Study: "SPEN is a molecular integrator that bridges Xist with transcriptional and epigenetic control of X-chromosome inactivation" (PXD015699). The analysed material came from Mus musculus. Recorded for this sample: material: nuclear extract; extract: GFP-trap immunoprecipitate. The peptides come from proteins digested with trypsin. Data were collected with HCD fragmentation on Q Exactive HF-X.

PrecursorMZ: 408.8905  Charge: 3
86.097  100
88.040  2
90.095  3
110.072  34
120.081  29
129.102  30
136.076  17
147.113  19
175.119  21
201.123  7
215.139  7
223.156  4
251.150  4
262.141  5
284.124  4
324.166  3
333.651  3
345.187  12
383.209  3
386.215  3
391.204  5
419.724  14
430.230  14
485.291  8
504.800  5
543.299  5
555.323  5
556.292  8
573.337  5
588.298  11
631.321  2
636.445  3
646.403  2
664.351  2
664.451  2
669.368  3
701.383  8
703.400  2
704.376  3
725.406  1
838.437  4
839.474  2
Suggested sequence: LSSVHISAPGEK 99%
PTMs: none
Molecular formula: C53H89N15O18
Mass error: -1.1 ppm
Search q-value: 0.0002
Protein's organism: Mus musculus
Neutral mass: 1223.650 Da
Order not fixed by the main ion series: S3-V4, S7-A8, P9-E11
Peaks accounted for: {"L/I immonium": 86.097, "H immonium": 110.072, "y1-H2O": 129.102, "y1": 147.113, "b2": 201.123, "internal-HI-CO": 223.156, "internal-HI": 251.150, "internal-PGE": 284.124, "internal-SVH": 324.166, "y8++": 419.724, "y4": 430.230, "y11++": 556.292, "y6": 588.298, "y7": 701.383, "y8": 838.437}